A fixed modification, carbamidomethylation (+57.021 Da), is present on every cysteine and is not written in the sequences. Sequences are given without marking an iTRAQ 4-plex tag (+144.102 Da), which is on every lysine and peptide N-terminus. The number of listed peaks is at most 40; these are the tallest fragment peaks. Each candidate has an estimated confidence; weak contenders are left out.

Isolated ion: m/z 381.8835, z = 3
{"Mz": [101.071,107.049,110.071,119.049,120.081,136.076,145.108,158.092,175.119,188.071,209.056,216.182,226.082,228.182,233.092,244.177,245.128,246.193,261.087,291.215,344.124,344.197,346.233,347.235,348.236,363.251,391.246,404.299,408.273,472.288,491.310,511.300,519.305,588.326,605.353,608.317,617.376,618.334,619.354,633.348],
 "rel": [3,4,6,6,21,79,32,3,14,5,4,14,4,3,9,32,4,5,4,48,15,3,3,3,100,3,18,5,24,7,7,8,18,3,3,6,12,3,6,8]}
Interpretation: VFQNYGK
Confidence in the match: 99%
Modified residues: only the fixed ones | Formula: C48[13C]6H82N12[15N]2O13 | Monoisotopic mass: 1142.6328 Da | Matched intensity: 72% | Bond coverage: 6 of 6 | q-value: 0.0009 | Measured neutral mass: 1142.629 Da | Residues the ladder does not order: none
Matched peaks:
mz,ion
291.215,y1+
348.236,y2+
511.300,y3+
244.177,b1+
391.246,b2+
519.305,b3+
633.348,b4+
608.317,y4-NH3+
216.182,a1+
363.251,a2+
491.310,a3+
605.353,a4+
101.071,Imm-Q
120.081,Imm-F
136.076,Imm-Y
145.108,intact tag

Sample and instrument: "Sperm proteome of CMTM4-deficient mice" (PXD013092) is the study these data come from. The sample was taken from Mus musculus. Sample conditions: material: sperm; itraq mix: Cmtm4 knockout and wild type. The sample was digested using trypsin. Data acquired on Q Exactive.